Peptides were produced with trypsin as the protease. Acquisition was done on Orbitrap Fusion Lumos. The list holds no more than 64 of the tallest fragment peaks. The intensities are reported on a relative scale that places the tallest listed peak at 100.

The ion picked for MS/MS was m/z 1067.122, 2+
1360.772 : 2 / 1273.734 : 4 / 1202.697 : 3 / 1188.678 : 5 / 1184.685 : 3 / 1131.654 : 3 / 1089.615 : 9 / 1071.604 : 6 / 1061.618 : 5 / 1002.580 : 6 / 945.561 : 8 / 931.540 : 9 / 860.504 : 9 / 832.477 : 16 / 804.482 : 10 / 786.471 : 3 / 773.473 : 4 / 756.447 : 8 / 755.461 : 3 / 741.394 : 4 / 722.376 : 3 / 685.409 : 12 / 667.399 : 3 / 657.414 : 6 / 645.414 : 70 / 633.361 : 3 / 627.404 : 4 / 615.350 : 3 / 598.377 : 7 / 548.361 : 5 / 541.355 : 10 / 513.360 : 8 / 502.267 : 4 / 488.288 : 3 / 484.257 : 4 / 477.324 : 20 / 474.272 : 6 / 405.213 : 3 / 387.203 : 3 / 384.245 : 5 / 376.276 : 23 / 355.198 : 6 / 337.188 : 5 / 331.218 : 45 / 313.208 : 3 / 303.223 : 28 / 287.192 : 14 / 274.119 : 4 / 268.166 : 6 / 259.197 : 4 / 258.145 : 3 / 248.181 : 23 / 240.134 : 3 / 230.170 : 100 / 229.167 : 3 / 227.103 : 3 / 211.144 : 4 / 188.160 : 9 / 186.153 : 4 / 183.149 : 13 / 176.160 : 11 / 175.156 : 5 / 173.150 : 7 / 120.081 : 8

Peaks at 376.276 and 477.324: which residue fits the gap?
That is a gap of 101.048, so it matches threonine (T) (residue mass 101.048).

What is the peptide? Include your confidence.
(tmt)-TPIGSFLGSLASQPATK(tmt)
Match confidence: confident

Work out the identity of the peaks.
120.081 Imm-F
183.149 internal-PI-CO
211.144 internal-PI
230.170 whole tag
240.134 internal-IGS-H2O
258.145 internal-IGS
268.166 internal-PIG
303.223 a1
331.218 b1
355.198 internal-PIGS
376.276 y1
405.213 internal-IGSF
477.324 y2
502.267 internal-PIGSF
513.360 a3
541.355 b3
548.361 y3
598.377 b4
615.350 internal-PIGSFL
627.404 y4-H2O
645.414 y4
657.414 a5
667.399 b5-H2O
685.409 b5
755.461 y5-H2O
756.447 y5-NH3
773.473 y5
804.482 a6
832.477 b6
860.504 y6
931.540 y7
945.561 b7
1002.580 b8
1061.618 a9
1071.604 b9-H2O
1089.615 b9
1131.654 y9
1184.685 b10-H2O
1188.678 y10
1202.697 b10
1273.734 b11
1360.772 b12

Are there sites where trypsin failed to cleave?
Missed sites: 0.